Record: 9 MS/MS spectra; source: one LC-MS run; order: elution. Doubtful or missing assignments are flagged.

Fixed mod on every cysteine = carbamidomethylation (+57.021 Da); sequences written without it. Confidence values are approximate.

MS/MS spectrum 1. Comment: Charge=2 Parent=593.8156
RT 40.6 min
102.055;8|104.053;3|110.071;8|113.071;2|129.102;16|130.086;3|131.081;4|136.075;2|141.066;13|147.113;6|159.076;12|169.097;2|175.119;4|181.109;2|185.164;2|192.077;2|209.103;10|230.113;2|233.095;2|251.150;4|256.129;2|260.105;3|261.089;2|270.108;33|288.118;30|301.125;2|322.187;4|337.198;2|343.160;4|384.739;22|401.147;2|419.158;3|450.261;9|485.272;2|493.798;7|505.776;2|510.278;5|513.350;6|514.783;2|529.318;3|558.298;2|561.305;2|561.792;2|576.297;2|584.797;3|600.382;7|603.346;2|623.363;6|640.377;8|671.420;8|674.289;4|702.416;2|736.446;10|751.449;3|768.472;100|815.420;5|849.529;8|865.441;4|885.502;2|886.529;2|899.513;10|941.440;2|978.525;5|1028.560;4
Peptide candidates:
#1 GTEMPASPIRK (confident)
Modifications: none; Molecular formula: C50H87N15O16S; Backbone bonds with an ion: 7 of 10
Assignments:
102.055;8 <imm. E>|104.053;3 <imm. M>|110.071;8 <n/a>|113.071;2 <n/a>|129.102;16 <y1-H2O+>|130.086;3 <y1-NH3+>|131.081;4 <a2+>|136.075;2 <n/a>|141.066;13 <b2-H2O+>|147.113;6 <y1+>|159.076;12 <b2+>|169.097;2 <int PA>|175.119;4 <n/a>|181.109;2 <n/a>|185.164;2 <n/a>|192.077;2 <n/a>|209.103;10 <n/a>|230.113;2 <n/a>|233.095;2 <int EM-CO>|251.150;4 <n/a>|256.129;2 <int PAS>|260.105;3 <n/a>|261.089;2 <int EM>|270.108;33 <b3-H2O+>|288.118;30 <b3+>|301.125;2 <n/a>|322.187;4 <n/a>|337.198;2 <n/a>|343.160;4 <n/a>|384.739;22 <y7++>|401.147;2 <b4-H2O+>|419.158;3 <b4+>|450.261;9 <y8++>|485.272;2 <n/a>|493.798;7 <n/a>|505.776;2 <y9-H2O++>|510.278;5 <n/a>|513.350;6 <y4+>|514.783;2 <y9++>|529.318;3 <n/a>|558.298;2 <n/a>|561.305;2 <n/a>|561.792;2 <n/a>|576.297;2 <n/a>|584.797;3 <n/a>|600.382;7 <y5+>|603.346;2 <n/a>|623.363;6 <n/a>|640.377;8 <n/a>|671.420;8 <y6+>|674.289;4 <n/a>|702.416;2 <n/a>|736.446;10 <n/a>|751.449;3 <y7-NH3+>|768.472;100 <y7+>|815.420;5 <n/a>|849.529;8 <n/a>|865.441;4 <n/a>|885.502;2 <n/a>|886.529;2 <n/a>|899.513;10 <y8+>|941.440;2 <n/a>|978.525;5 <n/a>|1028.560;4 <y9+>
Likely interfering peptide: KAHLILPTHR, 2+, precursor 593.36. Ions: y1+ = 175.12, b3+ = 337.20, y4+ = 510.28, y5+ = 623.36, y6+ = 736.45, y7+ = 849.53

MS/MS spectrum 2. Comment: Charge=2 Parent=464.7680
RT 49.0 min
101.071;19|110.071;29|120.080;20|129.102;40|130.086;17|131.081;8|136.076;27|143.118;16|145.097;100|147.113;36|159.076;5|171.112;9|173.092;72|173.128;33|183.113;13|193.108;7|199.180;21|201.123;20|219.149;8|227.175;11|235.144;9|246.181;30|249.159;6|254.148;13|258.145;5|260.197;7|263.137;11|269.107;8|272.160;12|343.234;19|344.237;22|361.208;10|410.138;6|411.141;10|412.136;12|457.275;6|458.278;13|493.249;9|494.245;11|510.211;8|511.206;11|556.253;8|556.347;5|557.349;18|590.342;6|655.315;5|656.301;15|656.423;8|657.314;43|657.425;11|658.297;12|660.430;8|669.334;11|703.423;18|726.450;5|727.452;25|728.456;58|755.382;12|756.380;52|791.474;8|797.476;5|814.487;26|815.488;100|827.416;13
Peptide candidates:
#1 HMSSLLLK (probable)
Modifications: none; Molecular formula: C41H73N11O11S; Backbone bonds with an ion: 5 of 7
Assignments:
101.071;19 <n/a>|110.071;29 <imm. H>|120.080;20 <n/a>|129.102;40 <y1-H2O+>|130.086;17 <y1-NH3+>|131.081;8 <n/a>|136.076;27 <n/a>|143.118;16 <n/a>|145.097;100 <n/a>|147.113;36 <y1+>|159.076;5 <n/a>|171.112;9 <n/a>|173.092;72 <n/a>|173.128;33 <n/a>|183.113;13 <n/a>|193.108;7 <n/a>|199.180;21 <n/a>|201.123;20 <n/a>|219.149;8 <n/a>|227.175;11 <n/a>|235.144;9 <n/a>|246.181;30 <n/a>|249.159;6 <n/a>|254.148;13 <n/a>|258.145;5 <n/a>|260.197;7 <y2+>|263.137;11 <n/a>|269.107;8 <b2+>|272.160;12 <n/a>|343.234;19 <n/a>|344.237;22 <n/a>|361.208;10 <n/a>|410.138;6 <n/a>|411.141;10 <n/a>|412.136;12 <n/a>|457.275;6 <n/a>|458.278;13 <n/a>|493.249;9 <n/a>|494.245;11 <n/a>|510.211;8 <n/a>|511.206;11 <n/a>|556.253;8 <b5+>|556.347;5 <n/a>|557.349;18 <n/a>|590.342;6 <n/a>|655.315;5 <n/a>|656.301;15 <n/a>|656.423;8 <n/a>|657.314;43 <n/a>|657.425;11 <n/a>|658.297;12 <n/a>|660.430;8 <y6+>|669.334;11 <b6+>|703.423;18 <n/a>|726.450;5 <n/a>|727.452;25 <n/a>|728.456;58 <n/a>|755.382;12 <n/a>|756.380;52 <n/a>|791.474;8 <y7+>|797.476;5 <n/a>|814.487;26 <n/a>|815.488;100 <n/a>|827.416;13 <n/a>
Likely interfering peptide: ISAVVNPVK, 2+, precursor 463.79. Ions: b2+ = 201.12, y2+ = 246.18, b3+ = 272.16, y3+ = 343.23, y4+ = 457.28, y5+ = 556.35, y7+ = 726.45

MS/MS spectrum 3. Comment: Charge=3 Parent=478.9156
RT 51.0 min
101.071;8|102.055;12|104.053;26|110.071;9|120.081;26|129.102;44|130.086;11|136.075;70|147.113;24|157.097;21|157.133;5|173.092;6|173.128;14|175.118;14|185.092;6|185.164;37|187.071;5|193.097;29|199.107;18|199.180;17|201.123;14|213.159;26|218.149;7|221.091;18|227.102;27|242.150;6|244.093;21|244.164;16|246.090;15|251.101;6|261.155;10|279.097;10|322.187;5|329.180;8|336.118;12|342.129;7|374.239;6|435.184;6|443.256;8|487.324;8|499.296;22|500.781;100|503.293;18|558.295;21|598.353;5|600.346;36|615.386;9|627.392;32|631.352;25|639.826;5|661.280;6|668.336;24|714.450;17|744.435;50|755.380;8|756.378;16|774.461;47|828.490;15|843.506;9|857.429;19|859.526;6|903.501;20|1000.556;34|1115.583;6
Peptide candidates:
#1 VGYDPEFGARPVK (confident)
Modifications: none; Molecular formula: C66H99N17O19; Backbone bonds with an ion: 8 of 12
Assignments:
101.071;8 <n/a>|102.055;12 <imm. E>|104.053;26 <n/a>|110.071;9 <n/a>|120.081;26 <imm. F>|129.102;44 <a2+>|130.086;11 <y1-NH3+>|136.075;70 <imm. Y>|147.113;24 <y1+>|157.097;21 <b2+>|157.133;5 <n/a>|173.092;6 <n/a>|173.128;14 <n/a>|175.118;14 <n/a>|185.092;6 <n/a>|185.164;37 <n/a>|187.071;5 <n/a>|193.097;29 <int GY-CO>|199.107;18 <int PE-CO>|199.180;17 <n/a>|201.123;14 <n/a>|213.159;26 <n/a>|218.149;7 <n/a>|221.091;18 <int GY>|227.102;27 <int PE>|242.150;6 <n/a>|244.093;21 <n/a>|244.164;16 <n/a>|246.090;15 <n/a>|251.101;6 <int YD-CO>|261.155;10 <n/a>|279.097;10 <int YD>|322.187;5 <n/a>|329.180;8 <n/a>|336.118;12 <int GYD>|342.129;7 <int DPE>|374.239;6 <n/a>|435.184;6 <b4+>|443.256;8 <n/a>|487.324;8 <n/a>|499.296;22 <n/a>|500.781;100 <y9++>|503.293;18 <n/a>|558.295;21 <y10++>|598.353;5 <n/a>|600.346;36 <n/a>|615.386;9 <n/a>|627.392;32 <y6+>|631.352;25 <n/a>|639.826;5 <y11++>|661.280;6 <b6+>|668.336;24 <y12++>|714.450;17 <n/a>|744.435;50 <n/a>|755.380;8 <n/a>|756.378;16 <n/a>|774.461;47 <y7+>|828.490;15 <n/a>|843.506;9 <n/a>|857.429;19 <n/a>|859.526;6 <n/a>|903.501;20 <y8+>|1000.556;34 <y9+>|1115.583;6 <y10+>
Likely interfering peptide: IVIQSIQR, 2+, precursor 478.80. Ions: y1+ = 175.12, b2+ = 213.16, y4+ = 503.29, y5+ = 631.35, y6+ = 744.44, y7+ = 843.51

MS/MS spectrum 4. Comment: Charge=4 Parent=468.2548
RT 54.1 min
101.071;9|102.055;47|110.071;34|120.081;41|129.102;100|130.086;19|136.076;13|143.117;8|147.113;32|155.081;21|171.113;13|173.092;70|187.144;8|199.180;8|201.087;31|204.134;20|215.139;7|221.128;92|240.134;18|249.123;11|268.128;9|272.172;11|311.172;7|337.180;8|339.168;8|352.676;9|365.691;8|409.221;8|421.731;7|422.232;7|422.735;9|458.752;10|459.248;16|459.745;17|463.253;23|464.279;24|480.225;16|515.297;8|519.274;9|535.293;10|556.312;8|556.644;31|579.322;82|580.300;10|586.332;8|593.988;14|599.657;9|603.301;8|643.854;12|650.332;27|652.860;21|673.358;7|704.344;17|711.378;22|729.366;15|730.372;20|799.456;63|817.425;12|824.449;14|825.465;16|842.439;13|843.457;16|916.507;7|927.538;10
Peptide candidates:
#1 LKTPENGTIVITHYQR (probable)
Modifications: none; Molecular formula: C83H136N24O25; Backbone bonds with an ion: 5 of 15
Assignments:
101.071;9 <imm. Q>|102.055;47 <imm. E>|110.071;34 <imm. H>|120.081;41 <n/a>|129.102;100 <n/a>|130.086;19 <n/a>|136.076;13 <imm. Y>|143.117;8 <n/a>|147.113;32 <n/a>|155.081;21 <n/a>|171.113;13 <n/a>|173.092;70 <n/a>|187.144;8 <n/a>|199.180;8 <n/a>|201.087;31 <n/a>|204.134;20 <n/a>|215.139;7 <n/a>|221.128;92 <n/a>|240.134;18 <n/a>|249.123;11 <n/a>|268.128;9 <n/a>|272.172;11 <n/a>|311.172;7 <n/a>|337.180;8 <n/a>|339.168;8 <n/a>|352.676;9 <y5++>|365.691;8 <n/a>|409.221;8 <y6++>|421.731;7 <n/a>|422.232;7 <n/a>|422.735;9 <n/a>|458.752;10 <y7++>|459.248;16 <n/a>|459.745;17 <n/a>|463.253;23 <n/a>|464.279;24 <n/a>|480.225;16 <n/a>|515.297;8 <y8++>|519.274;9 <n/a>|535.293;10 <n/a>|556.312;8 <n/a>|556.644;31 <n/a>|579.322;82 <n/a>|580.300;10 <n/a>|586.332;8 <n/a>|593.988;14 <n/a>|599.657;9 <n/a>|603.301;8 <y4+>|643.854;12 <n/a>|650.332;27 <n/a>|652.860;21 <n/a>|673.358;7 <n/a>|704.344;17 <y5+>|711.378;22 <n/a>|729.366;15 <n/a>|730.372;20 <n/a>|799.456;63 <n/a>|817.425;12 <y6+>|824.449;14 <n/a>|825.465;16 <n/a>|842.439;13 <n/a>|843.457;16 <n/a>|916.507;7 <y7+>|927.538;10 <n/a>

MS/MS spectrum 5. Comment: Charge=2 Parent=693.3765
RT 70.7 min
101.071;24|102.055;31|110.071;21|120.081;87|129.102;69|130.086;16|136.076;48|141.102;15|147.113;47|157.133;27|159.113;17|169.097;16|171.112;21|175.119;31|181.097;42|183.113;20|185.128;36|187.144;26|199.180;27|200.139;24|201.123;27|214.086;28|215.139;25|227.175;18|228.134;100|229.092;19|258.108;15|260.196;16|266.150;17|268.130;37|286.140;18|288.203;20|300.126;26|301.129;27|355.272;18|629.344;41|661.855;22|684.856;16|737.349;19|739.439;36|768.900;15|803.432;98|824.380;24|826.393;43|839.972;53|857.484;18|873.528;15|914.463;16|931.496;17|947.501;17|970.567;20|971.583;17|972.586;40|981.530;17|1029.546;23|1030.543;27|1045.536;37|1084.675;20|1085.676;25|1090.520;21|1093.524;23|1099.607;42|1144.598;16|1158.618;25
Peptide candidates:
#1 INLNQPM[+15.9949]ADILK (confident)
Modifications: oxidation on M7; Molecular formula: C60H104N16O19S; Backbone bonds with an ion: 6 of 11
Assignments:
101.071;24 <imm. Q>|102.055;31 <n/a>|110.071;21 <n/a>|120.081;87 <n/a>|129.102;69 <y1-H2O+>|130.086;16 <y1-NH3+>|136.076;48 <n/a>|141.102;15 <n/a>|147.113;47 <y1+>|157.133;27 <n/a>|159.113;17 <n/a>|169.097;16 <n/a>|171.112;21 <n/a>|175.119;31 <n/a>|181.097;42 <n/a>|183.113;20 <n/a>|185.128;36 <n/a>|187.144;26 <n/a>|199.180;27 <n/a>|200.139;24 <a2+>|201.123;27 <n/a>|214.086;28 <n/a>|215.139;25 <n/a>|227.175;18 <n/a>|228.134;100 <b2+>|229.092;19 <n/a>|258.108;15 <n/a>|260.196;16 <y2+>|266.150;17 <n/a>|268.130;37 <n/a>|286.140;18 <n/a>|288.203;20 <n/a>|300.126;26 <n/a>|301.129;27 <n/a>|355.272;18 <y3-H2O+>|629.344;41 <n/a>|661.855;22 <n/a>|684.856;16 <p-NH3++>|737.349;19 <n/a>|739.439;36 <y7-CH4SO+>|768.900;15 <n/a>|803.432;98 <y7+>|824.380;24 <n/a>|826.393;43 <n/a>|839.972;53 <n/a>|857.484;18 <n/a>|873.528;15 <n/a>|914.463;16 <y8-NH3+>|931.496;17 <y8+>|947.501;17 <n/a>|970.567;20 <n/a>|971.583;17 <n/a>|972.586;40 <n/a>|981.530;17 <y9-CH4SO+>|1029.546;23 <n/a>|1030.543;27 <n/a>|1045.536;37 <y9+>|1084.675;20 <n/a>|1085.676;25 <n/a>|1090.520;21 <n/a>|1093.524;23 <n/a>|1099.607;42 <n/a>|1144.598;16 <n/a>|1158.618;25 <y10+>

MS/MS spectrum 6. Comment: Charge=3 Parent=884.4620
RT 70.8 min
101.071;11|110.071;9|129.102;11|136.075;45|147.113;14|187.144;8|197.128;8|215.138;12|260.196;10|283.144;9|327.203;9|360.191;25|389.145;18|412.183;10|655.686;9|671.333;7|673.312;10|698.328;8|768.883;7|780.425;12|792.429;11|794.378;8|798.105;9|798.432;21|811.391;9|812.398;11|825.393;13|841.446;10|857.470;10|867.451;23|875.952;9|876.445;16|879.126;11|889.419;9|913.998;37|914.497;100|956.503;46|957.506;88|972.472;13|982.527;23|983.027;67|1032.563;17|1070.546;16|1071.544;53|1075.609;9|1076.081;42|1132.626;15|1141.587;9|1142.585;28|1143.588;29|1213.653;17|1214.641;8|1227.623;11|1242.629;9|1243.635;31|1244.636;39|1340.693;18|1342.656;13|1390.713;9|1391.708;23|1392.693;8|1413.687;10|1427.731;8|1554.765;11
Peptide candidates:
#1 MEQLSVHPASFIRPSPSAGSLGGVAR (possible)
Assignments:
101.071;11 <imm. Q>|110.071;9 <imm. H>|129.102;11 <n/a>|136.075;45 <n/a>|147.113;14 <n/a>|187.144;8 <n/a>|197.128;8 <n/a>|215.138;12 <n/a>|260.196;10 <n/a>|283.144;9 <n/a>|327.203;9 <n/a>|360.191;25 <n/a>|389.145;18 <b3+>|412.183;10 <n/a>|655.686;9 <n/a>|671.333;7 <n/a>|673.312;10 <n/a>|698.328;8 <n/a>|768.883;7 <n/a>|780.425;12 <n/a>|792.429;11 <n/a>|794.378;8 <n/a>|798.105;9 <n/a>|798.432;21 <n/a>|811.391;9 <n/a>|812.398;11 <n/a>|825.393;13 <b7+>|841.446;10 <n/a>|857.470;10 <n/a>|867.451;23 <n/a>|875.952;9 <n/a>|876.445;16 <n/a>|879.126;11 <n/a>|889.419;9 <n/a>|913.998;37 <y19++>|914.497;100 <n/a>|956.503;46 <n/a>|957.506;88 <n/a>|972.472;13 <n/a>|982.527;23 <y20++>|983.027;67 <n/a>|1032.563;17 <n/a>|1070.546;16 <n/a>|1071.544;53 <n/a>|1075.609;9 <n/a>|1076.081;42 <n/a>|1132.626;15 <n/a>|1141.587;9 <n/a>|1142.585;28 <n/a>|1143.588;29 <n/a>|1213.653;17 <n/a>|1214.641;8 <n/a>|1227.623;11 <n/a>|1242.629;9 <n/a>|1243.635;31 <n/a>|1244.636;39 <n/a>|1340.693;18 <n/a>|1342.656;13 <n/a>|1390.713;9 <n/a>|1391.708;23 <n/a>|1392.693;8 <n/a>|1413.687;10 <n/a>|1427.731;8 <n/a>|1554.765;11 <n/a>
Likely interfering peptide: ITYFTANPNGEAEVIK, 2+, precursor 883.95. Ions: y1+ = 147.11, b2+ = 215.14, y2+ = 260.20, y9+ = 956.50, y10+ = 1070.55, y11+ = 1141.59, y12+ = 1242.63

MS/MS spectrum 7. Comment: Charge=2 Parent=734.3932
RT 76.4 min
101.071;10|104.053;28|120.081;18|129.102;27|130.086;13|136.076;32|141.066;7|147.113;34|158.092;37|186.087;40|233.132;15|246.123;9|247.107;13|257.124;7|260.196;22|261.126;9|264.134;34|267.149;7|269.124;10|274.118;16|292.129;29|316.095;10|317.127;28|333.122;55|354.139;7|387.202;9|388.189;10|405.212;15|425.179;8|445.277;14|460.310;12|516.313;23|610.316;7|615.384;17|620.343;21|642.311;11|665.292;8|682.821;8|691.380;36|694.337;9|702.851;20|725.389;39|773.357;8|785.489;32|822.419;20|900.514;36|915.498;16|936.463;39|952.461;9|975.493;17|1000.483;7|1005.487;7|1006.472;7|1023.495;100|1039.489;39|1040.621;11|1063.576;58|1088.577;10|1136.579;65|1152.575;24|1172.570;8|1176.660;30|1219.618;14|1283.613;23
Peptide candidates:
#1 QYIYDGLVAGQIK (confident)
Modifications: none; Molecular formula: C68H106N16O20; Backbone bonds with an ion: 9 of 12
Assignments:
101.071;10 <a1+>|104.053;28 <n/a>|120.081;18 <n/a>|129.102;27 <y1-H2O+>|130.086;13 <y1-NH3+>|136.076;32 <imm. Y>|141.066;7 <n/a>|147.113;34 <y1+>|158.092;37 <n/a>|186.087;40 <n/a>|233.132;15 <n/a>|246.123;9 <n/a>|247.107;13 <n/a>|257.124;7 <int AGQ>|260.196;22 <y2+>|261.126;9 <n/a>|264.134;34 <a2+>|267.149;7 <n/a>|269.124;10 <n/a>|274.118;16 <b2-H2O+>|292.129;29 <b2+>|316.095;10 <n/a>|317.127;28 <n/a>|333.122;55 <n/a>|354.139;7 <n/a>|387.202;9 <b3-H2O+>|388.189;10 <b3-NH3+>|405.212;15 <b3+>|425.179;8 <n/a>|445.277;14 <y4+>|460.310;12 <n/a>|516.313;23 <y5+>|610.316;7 <n/a>|615.384;17 <y6+>|620.343;21 <n/a>|642.311;11 <n/a>|665.292;8 <b5-H2O+>|682.821;8 <n/a>|691.380;36 <n/a>|694.337;9 <n/a>|702.851;20 <n/a>|725.389;39 <p-H2O++>|773.357;8 <n/a>|785.489;32 <y8+>|822.419;20 <n/a>|900.514;36 <y9+>|915.498;16 <n/a>|936.463;39 <n/a>|952.461;9 <n/a>|975.493;17 <n/a>|1000.483;7 <n/a>|1005.487;7 <n/a>|1006.472;7 <n/a>|1023.495;100 <n/a>|1039.489;39 <n/a>|1040.621;11 <n/a>|1063.576;58 <y10+>|1088.577;10 <n/a>|1136.579;65 <n/a>|1152.575;24 <n/a>|1172.570;8 <n/a>|1176.660;30 <y11+>|1219.618;14 <n/a>|1283.613;23 <n/a>
Likely interfering peptide: NAM[+15.9949]LSNMACSLIK, 2+, precursor 734.85. Ions: b2+ = 186.09, b3+ = 333.12, y4+ = 460.31, y5+ = 620.34, y6+ = 691.38, y7+ = 822.42, y8+ = 936.46, y9+ = 1023.50, y10+ = 1136.58, y11+ = 1283.61

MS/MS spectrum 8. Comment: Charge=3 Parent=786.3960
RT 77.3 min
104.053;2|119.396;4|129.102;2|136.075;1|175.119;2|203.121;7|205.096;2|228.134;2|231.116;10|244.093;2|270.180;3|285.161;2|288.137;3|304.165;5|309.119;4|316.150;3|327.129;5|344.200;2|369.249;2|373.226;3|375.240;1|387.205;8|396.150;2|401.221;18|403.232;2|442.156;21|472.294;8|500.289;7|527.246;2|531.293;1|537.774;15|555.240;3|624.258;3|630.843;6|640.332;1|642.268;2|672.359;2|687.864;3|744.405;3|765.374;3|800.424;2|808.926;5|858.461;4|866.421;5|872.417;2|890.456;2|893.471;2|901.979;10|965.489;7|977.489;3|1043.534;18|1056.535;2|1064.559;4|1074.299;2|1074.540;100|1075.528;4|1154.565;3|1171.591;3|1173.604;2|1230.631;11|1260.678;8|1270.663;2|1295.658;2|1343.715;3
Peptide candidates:
#1 [-17.0265]-QSQDLSVELNPVVVTGTGTHHR (confident)
Modifications: cyclisation to pyroglutamate on the N-terminus; Molecular formula: C100H161N31O35; Backbone bonds with an ion: 13 of 21
Assignments:
104.053;2 <n/a>|119.396;4 <n/a>|129.102;2 <n/a>|136.075;1 <n/a>|175.119;2 <y1+>|203.121;7 <n/a>|205.096;2 <n/a>|228.134;2 <n/a>|231.116;10 <n/a>|244.093;2 <n/a>|270.180;3 <n/a>|285.161;2 <n/a>|288.137;3 <n/a>|304.165;5 <n/a>|309.119;4 <b3-H2O+>|316.150;3 <int DLS>|327.129;5 <b3+>|344.200;2 <n/a>|369.249;2 <n/a>|373.226;3 <n/a>|375.240;1 <n/a>|387.205;8 <n/a>|396.150;2 <n/a>|401.221;18 <n/a>|403.232;2 <n/a>|442.156;21 <b4+>|472.294;8 <n/a>|500.289;7 <n/a>|527.246;2 <a5+>|531.293;1 <n/a>|537.774;15 <n/a>|555.240;3 <b5+>|624.258;3 <b6-H2O+>|630.843;6 <y12++>|640.332;1 <n/a>|642.268;2 <b6+>|672.359;2 <n/a>|687.864;3 <y13++>|744.405;3 <y14++>|765.374;3 <y7+>|800.424;2 <n/a>|808.926;5 <y15++>|858.461;4 <y16++>|866.421;5 <y8+>|872.417;2 <n/a>|890.456;2 <n/a>|893.471;2 <y17-NH3++>|901.979;10 <y17++>|965.489;7 <y9+>|977.489;3 <n/a>|1043.534;18 <n/a>|1056.535;2 <n/a>|1064.559;4 <y10+>|1074.299;2 <n/a>|1074.540;100 <n/a>|1075.528;4 <n/a>|1154.565;3 <n/a>|1171.591;3 <n/a>|1173.604;2 <n/a>|1230.631;11 <n/a>|1260.678;8 <y12+>|1270.663;2 <n/a>|1295.658;2 <n/a>|1343.715;3 <n/a>

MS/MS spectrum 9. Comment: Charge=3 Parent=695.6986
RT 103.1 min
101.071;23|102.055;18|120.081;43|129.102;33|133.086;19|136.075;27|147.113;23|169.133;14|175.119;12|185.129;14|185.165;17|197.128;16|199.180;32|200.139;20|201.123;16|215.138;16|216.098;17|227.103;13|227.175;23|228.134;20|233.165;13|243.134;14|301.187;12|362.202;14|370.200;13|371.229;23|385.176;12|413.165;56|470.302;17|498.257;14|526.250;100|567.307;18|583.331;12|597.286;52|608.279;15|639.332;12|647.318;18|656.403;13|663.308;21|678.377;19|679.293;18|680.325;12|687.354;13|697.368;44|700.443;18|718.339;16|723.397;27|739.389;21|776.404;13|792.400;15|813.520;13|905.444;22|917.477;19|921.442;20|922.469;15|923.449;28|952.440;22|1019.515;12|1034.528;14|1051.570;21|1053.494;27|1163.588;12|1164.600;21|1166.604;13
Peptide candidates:
#1 RPMPQLISQIELAAM[+15.9949]QDK (probable)
Modifications: oxidation on M15; Molecular formula: C89H153N25O28S2; Backbone bonds with an ion: 6 of 17
Assignments:
101.071;23 <imm. Q>|102.055;18 <imm. E>|120.081;43 <n/a>|129.102;33 <y1-H2O+>|133.086;19 <n/a>|136.075;27 <n/a>|147.113;23 <y1+>|169.133;14 <n/a>|175.119;12 <n/a>|185.129;14 <n/a>|185.165;17 <n/a>|197.128;16 <n/a>|199.180;32 <n/a>|200.139;20 <n/a>|201.123;16 <n/a>|215.138;16 <n/a>|216.098;17 <n/a>|227.103;13 <n/a>|227.175;23 <n/a>|228.134;20 <n/a>|233.165;13 <n/a>|243.134;14 <n/a>|301.187;12 <n/a>|362.202;14 <b6++>|370.200;13 <n/a>|371.229;23 <n/a>|385.176;12 <n/a>|413.165;56 <n/a>|470.302;17 <n/a>|498.257;14 <n/a>|526.250;100 <n/a>|567.307;18 <n/a>|583.331;12 <n/a>|597.286;52 <n/a>|608.279;15 <y5+>|639.332;12 <n/a>|647.318;18 <n/a>|656.403;13 <n/a>|663.308;21 <n/a>|678.377;19 <n/a>|679.293;18 <n/a>|680.325;12 <n/a>|687.354;13 <n/a>|697.368;44 <n/a>|700.443;18 <n/a>|718.339;16 <n/a>|723.397;27 <b6+>|739.389;21 <n/a>|776.404;13 <n/a>|792.400;15 <y7+>|813.520;13 <n/a>|905.444;22 <n/a>|917.477;19 <n/a>|921.442;20 <y8+>|922.469;15 <n/a>|923.449;28 <n/a>|952.440;22 <n/a>|1019.515;12 <n/a>|1034.528;14 <y9+>|1051.570;21 <b9+>|1053.494;27 <n/a>|1163.588;12 <n/a>|1164.600;21 <n/a>|1166.604;13 <n/a>

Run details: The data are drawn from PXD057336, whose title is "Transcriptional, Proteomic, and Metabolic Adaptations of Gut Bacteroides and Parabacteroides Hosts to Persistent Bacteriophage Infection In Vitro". Cleavage enzyme: trypsin. Instrument: Orbitrap Exploris 480 (fragmentation by HCD).